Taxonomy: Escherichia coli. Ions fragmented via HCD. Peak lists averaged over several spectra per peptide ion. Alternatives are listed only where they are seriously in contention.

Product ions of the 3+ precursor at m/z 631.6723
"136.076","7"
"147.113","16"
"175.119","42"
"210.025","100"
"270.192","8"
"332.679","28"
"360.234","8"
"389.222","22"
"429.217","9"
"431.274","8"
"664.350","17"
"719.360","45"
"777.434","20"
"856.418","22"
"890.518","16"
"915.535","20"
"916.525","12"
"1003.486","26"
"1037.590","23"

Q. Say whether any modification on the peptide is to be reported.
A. Yes. On the peptide: carbamidomethylation on C10.

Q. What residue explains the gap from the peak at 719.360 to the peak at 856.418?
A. Spacing 137.058 -> histidine (H), residue mass 137.059.

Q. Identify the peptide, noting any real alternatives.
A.
1) LRHEQIIFHC(cam)QAGKR 99%

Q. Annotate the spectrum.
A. 175.12 = y(1) +R, 360.23 = y(3) +GK, 431.27 = y(4) +A, 719.36 = y(6) +C(cam)Q, 856.42 = y(7) +H, 1003.49 = y(8) +F, 270.19 = b(2) +LR, 664.35 = b(5) +HEQ, 332.68 = b(5) 2+, 777.43 = b(6) +I, 389.22 = b(6) 2+, 890.52 = b(7) +I, 1037.59 = b(8) +F